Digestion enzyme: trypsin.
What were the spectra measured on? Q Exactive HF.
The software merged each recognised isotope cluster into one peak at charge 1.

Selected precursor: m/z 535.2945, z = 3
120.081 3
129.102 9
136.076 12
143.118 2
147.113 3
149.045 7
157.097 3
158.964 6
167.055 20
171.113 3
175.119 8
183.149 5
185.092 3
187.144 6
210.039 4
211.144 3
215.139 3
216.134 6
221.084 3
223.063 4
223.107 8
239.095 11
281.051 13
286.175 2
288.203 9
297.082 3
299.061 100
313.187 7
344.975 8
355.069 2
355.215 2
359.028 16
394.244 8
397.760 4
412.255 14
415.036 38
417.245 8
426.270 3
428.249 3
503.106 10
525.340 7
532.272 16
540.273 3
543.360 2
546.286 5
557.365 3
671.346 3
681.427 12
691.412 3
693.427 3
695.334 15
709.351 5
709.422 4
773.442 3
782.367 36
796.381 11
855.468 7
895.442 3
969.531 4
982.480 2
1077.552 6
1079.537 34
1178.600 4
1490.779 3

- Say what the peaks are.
  - 175.119: y(1) +R
- 288.203: y(2) +L
- 417.245: y(3) +E
- 532.272: y(4) +D
- 695.334: y(5) +Y
- 782.367: y(6) +S
- 982.480: y(8) +SI
- 1079.537: y(9) +P
- 540.273: y(9)++
- 1178.600: y(10) +V
- 1490.779: y(13) +PSK
- 211.144: b(2) +LP
- 426.270: b(4) +SK
- 525.340: b(5) +V
- 709.422: b(7) +PS
- 355.215: b(7)++
- 691.412: b(7)-H2O
- 183.149: a(2)
- 681.427: a(7)
- 313.187: int(PSK)
- 412.255: int(PSKV)
- 136.076: imm. Y

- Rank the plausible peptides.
  1) LPSKVPSISYDELR - confident

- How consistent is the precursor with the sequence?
  Compared with the calculated m/z (535.2945), the error amounts to 0.0 ppm.

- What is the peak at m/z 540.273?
  Peak at m/z 540.273, assigned y(9)++: the last 9 residues (PSISYDELR), charge 2+.